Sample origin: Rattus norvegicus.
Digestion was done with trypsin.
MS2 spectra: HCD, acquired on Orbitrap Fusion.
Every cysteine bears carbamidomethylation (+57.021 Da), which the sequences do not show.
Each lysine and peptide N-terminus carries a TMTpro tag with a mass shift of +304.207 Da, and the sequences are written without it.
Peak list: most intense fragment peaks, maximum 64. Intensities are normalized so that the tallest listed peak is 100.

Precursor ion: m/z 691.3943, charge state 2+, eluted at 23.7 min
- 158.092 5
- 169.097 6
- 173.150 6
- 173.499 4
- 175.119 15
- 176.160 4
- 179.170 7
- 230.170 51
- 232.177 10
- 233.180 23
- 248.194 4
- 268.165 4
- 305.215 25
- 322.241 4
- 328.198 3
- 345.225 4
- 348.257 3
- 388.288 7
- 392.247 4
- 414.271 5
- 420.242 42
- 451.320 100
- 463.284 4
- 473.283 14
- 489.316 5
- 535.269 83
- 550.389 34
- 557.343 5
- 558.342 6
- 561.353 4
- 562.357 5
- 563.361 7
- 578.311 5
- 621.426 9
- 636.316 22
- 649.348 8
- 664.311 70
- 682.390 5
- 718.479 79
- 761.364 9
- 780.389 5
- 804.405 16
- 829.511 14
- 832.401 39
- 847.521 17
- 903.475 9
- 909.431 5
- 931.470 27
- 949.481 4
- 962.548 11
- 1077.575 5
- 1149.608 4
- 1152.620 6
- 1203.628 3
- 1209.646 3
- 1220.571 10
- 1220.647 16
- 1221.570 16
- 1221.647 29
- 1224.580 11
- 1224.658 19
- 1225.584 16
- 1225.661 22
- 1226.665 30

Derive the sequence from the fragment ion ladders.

A neutral mass of 1380.774 Da follows from the precursor at m/z 691.3943 with charge 2+.

y series read C-terminus first; origin at water plus a proton (19.018):
y1 451.320: +432.302 = K(+304.21)
y2 550.389: +99.069 = V
y3 621.426: +71.037 = A
y4 718.479: +97.053 = P
y5 847.521: +129.042 = E
y6 962.548: +115.027 = D
Final y -> MH+: 419.23 = D with the terminal +304.21

We read the b series from the N-terminus, starting from a proton (1.007):
b1 420.242: +419.235 = D with the terminal +304.21
b2 535.269: +115.027 = D
b3 664.311: +129.042 = E
b4 761.364: +97.053 = P
b5 832.401: +71.037 = A
b6 931.470: +99.069 = V
Delta (MH+ - H2O - last b): 432.30 = K(+304.21)

Assigned peptide DDEPAVK, theoretical mass 1380.775 Da.

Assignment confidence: 99%
Ion assignments: 451.320 [y1]; 550.389 [y2]; 621.426 [y3]; 718.479 [y4]; 847.521 [y5]; 962.548 [y6]; 420.242 [b1]; 535.269 [b2]; 664.311 [b3]; 761.364 [b4]; 832.401 [b5]; 931.470 [b6]; 829.511 [y5-H2O]; 392.247 [a1]; 636.316 [a3]; 804.405 [a5]; 903.475 [a6]; 682.390 [prec-H2O 2+]; 169.097 [int PA]; 268.165 [int PAV]; 305.215 [intact tag]